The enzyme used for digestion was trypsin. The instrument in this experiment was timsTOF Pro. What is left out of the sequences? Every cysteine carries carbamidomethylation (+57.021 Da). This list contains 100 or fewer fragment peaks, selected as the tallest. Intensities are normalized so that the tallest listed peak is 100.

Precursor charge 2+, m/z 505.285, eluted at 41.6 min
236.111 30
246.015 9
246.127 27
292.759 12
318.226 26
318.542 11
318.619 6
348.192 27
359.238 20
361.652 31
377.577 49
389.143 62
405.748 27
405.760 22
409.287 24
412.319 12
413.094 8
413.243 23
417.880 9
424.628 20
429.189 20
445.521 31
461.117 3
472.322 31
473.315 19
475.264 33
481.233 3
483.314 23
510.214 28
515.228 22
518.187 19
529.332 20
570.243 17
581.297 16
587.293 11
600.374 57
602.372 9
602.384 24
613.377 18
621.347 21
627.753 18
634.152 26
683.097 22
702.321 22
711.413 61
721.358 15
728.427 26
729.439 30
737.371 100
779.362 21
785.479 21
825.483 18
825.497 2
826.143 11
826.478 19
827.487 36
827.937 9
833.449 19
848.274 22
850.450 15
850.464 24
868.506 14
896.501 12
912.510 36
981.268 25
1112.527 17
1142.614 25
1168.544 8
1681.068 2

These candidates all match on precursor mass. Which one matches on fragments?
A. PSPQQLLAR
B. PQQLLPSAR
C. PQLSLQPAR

A.

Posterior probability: 99%
Fragment matches:
  359.238 y3
  413.243 y7²⁺
  472.322 y4
  600.374 y5
  711.413 y6-NH3
  728.427 y6
  825.497 y7
  912.510 y8